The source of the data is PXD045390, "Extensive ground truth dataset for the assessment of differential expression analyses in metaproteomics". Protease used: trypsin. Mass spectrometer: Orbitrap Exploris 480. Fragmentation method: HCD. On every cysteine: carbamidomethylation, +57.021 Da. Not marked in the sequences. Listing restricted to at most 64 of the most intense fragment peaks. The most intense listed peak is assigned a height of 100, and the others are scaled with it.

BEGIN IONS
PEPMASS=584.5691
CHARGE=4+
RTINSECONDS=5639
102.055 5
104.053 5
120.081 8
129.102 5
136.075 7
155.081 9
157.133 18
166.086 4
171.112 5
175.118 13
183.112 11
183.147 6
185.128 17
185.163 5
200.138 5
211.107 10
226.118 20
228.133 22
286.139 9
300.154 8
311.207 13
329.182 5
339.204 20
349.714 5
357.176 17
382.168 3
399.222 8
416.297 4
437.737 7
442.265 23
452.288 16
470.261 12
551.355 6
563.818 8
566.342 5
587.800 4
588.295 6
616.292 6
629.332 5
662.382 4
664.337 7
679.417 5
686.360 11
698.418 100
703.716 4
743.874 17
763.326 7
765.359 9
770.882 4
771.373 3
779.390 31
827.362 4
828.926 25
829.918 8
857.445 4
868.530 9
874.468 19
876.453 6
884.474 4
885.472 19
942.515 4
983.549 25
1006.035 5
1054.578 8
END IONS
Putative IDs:
#1 LNPGAIIVADNMLRPGGDDLKR (99%)
Chemical formula: C100H171N31O31S
Monoisotopic mass: 2334.2478 Da
Matched intensity: 39%
Cleavages seen: 12 of 21
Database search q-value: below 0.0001
Identified fragments: 175.118 -> y1 | 416.297 -> y3 | 857.445 -> y8 | 563.818 -> y10²⁺ | 629.332 -> y11²⁺ | 686.360 -> y12²⁺ | 743.874 -> y13²⁺ | 779.390 -> y14²⁺ | 828.926 -> y15²⁺ | 885.472 -> y16²⁺ | 1006.035 -> y19²⁺ | 228.133 -> b2 | 679.417 -> b7 | 770.882 -> y14-NH3²⁺ | 211.107 -> b2-NH3 | 662.382 -> b7-NH3 | 200.138 -> a2 | 226.118 -> int PGA | 286.139 -> int VAD | 339.204 -> int PGAI | 399.222 -> int IVAD | 452.288 -> int PGAII | 551.355 -> int PGAIIV | 104.053 -> imm(M)
Likely also present: LADGLPLAIER (2+), giving 185.128 -> b2 | 300.154 -> b3 | 357.176 -> b4 | 470.261 -> b5 | 698.418 -> y6 | 983.549 -> y9